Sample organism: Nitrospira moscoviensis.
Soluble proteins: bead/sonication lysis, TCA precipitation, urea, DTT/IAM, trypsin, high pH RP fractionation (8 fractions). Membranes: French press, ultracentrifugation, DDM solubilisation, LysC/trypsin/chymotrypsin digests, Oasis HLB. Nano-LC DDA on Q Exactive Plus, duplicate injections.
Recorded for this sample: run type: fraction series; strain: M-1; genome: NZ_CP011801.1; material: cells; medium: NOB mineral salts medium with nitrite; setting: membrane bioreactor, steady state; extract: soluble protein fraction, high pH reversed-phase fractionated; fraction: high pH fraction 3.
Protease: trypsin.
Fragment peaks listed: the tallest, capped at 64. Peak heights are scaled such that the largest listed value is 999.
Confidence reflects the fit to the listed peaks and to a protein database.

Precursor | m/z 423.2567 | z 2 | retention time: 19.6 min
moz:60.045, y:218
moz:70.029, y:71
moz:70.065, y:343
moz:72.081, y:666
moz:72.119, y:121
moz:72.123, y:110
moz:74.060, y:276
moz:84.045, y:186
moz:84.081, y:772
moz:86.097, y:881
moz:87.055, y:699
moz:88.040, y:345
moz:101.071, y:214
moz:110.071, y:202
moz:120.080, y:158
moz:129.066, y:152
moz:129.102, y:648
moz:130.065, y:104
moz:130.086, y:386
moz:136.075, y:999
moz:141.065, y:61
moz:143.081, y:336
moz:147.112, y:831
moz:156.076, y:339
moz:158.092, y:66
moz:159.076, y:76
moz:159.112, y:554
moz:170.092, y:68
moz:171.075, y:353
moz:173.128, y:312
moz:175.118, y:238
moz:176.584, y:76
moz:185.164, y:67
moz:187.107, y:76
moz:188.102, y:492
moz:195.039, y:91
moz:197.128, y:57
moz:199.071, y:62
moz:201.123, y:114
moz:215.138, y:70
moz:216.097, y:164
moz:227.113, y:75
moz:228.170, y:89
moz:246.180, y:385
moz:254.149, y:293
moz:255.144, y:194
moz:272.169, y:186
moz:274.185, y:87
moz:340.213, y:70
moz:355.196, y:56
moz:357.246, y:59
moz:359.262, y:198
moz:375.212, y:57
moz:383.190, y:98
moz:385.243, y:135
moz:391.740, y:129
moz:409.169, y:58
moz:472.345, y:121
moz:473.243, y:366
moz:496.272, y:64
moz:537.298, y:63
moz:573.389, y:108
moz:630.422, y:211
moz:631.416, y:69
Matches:
  NTGTLLVK: confident
Mods: none
Calculated mass: 844.5018 Da
Mass error: -3.5 ppm
Matched intensity: 47%
Protein's organism: Nitrospira moscoviensis
Peak labels: 147.112 = y1 | 246.180 = y2 | 359.262 = y3 | 472.345 = y4 | 573.389 = y5 | 630.422 = y6 | 216.097 = b2 | 129.102 = y1-H2O | 130.086 = y1-NH3 | 228.170 = y2-H2O | 199.071 = b2-NH3 | 87.055 = a1 | 188.102 = a2 | 385.243 = int(GTLL) | 72.081 = imm. V | 74.060 = imm. T | 84.081 = imm. K-NH3 | 86.097 = imm. L/I